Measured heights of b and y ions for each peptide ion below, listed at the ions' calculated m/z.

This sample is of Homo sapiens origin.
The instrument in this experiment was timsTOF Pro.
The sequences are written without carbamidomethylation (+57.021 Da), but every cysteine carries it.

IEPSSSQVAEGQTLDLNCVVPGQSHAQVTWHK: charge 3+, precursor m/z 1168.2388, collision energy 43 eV
688.347: 87 = y12²⁺
729.341: 30 = b7
737.881: 100 = y13²⁺
828.410: 80 = b8
869.463: 79 = y7
899.447: 64 = b9
1093.554: 32 = y9
1145.573: 36 = y20²⁺
1338.153: 63 = y24²⁺
1375.687: 78 = y12
1387.688: 65 = y25²⁺
1474.755: 44 = y13
1542.728: 24 = b15
1582.265: 72 = y29²⁺
1630.791: 31 = y30²⁺

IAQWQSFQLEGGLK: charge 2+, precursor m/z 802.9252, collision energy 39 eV
313.187: 47 = b3
374.240: 54 = y4
499.266: 100 = b4
503.282: 80 = y5
616.366: 47 = y6
627.325: 63 = b5
744.425: 50 = y7
891.493: 51 = y8
978.525: 47 = y9
1106.584: 92 = y10
1288.632: 24 = b11
1292.663: 48 = y11
1491.759: 22 = y13

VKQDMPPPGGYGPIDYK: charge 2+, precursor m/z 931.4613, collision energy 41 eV
425.203: 91 = y3
471.256: 100 = b4
602.297: 90 = b5
912.446: 63 = y8
1163.573: 68 = y11
1260.626: 89 = y12

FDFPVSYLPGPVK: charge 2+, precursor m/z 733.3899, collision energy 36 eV
497.308: 44 = y5
610.392: 46 = y6
860.488: 100 = y8
969.472: 62 = b8
1056.609: 52 = y10
1318.704: 26 = y12

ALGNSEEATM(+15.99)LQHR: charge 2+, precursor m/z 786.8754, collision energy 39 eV
440.236: 79 = y3
553.320: 54 = y4
572.267: 93 = b6
700.356: 28 = y5
701.310: 55 = b7
772.347: 71 = b8
801.404: 70 = y6
872.441: 100 = y7
873.395: 15 = b9
1001.483: 46 = y8
1130.526: 33 = y9
1133.514: 46 = b11
1217.558: 24 = y10

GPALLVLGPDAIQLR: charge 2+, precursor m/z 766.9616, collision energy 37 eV
339.203: 100 = b4
452.287: 45 = b5
529.346: 41 = y4
551.355: 70 = b6
664.439: 39 = b7
715.410: 28 = y6
721.461: 28 = b8
812.462: 26 = y7
869.484: 46 = y8
982.568: 57 = y9
1081.636: 16 = y10
1194.720: 37 = y11